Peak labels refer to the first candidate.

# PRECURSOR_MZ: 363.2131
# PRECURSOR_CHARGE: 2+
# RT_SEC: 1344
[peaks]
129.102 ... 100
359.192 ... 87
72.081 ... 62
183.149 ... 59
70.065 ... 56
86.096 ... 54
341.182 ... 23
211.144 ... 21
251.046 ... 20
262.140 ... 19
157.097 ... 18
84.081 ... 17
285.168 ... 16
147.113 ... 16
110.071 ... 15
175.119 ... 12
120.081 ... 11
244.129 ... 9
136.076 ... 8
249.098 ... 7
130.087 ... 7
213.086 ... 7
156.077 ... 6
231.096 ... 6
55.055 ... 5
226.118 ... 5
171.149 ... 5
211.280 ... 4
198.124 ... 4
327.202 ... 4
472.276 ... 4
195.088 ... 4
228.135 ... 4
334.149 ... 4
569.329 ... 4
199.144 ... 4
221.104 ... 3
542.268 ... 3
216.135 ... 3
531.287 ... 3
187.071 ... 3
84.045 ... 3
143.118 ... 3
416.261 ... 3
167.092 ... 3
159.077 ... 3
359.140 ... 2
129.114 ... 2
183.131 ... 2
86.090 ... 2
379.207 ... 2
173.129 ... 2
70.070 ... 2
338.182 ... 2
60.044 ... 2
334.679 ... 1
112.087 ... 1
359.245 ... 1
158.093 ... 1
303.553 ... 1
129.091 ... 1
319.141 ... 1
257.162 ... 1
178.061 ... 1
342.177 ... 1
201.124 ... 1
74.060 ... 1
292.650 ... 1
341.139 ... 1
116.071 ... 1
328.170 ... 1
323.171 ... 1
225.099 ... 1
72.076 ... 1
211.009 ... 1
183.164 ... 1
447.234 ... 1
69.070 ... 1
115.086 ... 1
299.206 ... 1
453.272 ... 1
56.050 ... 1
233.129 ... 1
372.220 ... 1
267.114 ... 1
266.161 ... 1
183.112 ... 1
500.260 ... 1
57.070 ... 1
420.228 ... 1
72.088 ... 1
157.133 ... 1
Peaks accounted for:
y1 147.113
y2 262.140
y3 359.192
y4 472.276
y5 569.329
y5²⁺ 285.168
b2 157.097
y1-NH3 130.087
y2-H2O 244.129
y3-H2O 341.182
a2 129.102
int. PI-CO 183.149
int. PI 211.144
int. PN(+0.98) 213.086
immonium P 70.065
immonium V 72.081
immonium K-NH3 84.081
immonium L/I 86.096
Hits:
1. GVPIPN(+0.98)K (secure)
Mods: deamidation on N6
Bonds covered: 5 of 6
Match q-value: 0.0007
Neutral mass: 724.412 Da
Order not fixed by the main ion series: G1-V2

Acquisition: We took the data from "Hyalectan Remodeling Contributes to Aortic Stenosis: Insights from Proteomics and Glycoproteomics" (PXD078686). Sample origin: Homo sapiens. Experimental condition: material: aortic valve leaflet; extract: 4 M guanidine hydrochloride extract (core matrisome), deglycosylated. Enzymatic digestion was performed using trypsin. The mass spectrometer used was Q Exactive HF, with HCD as the fragmentation method.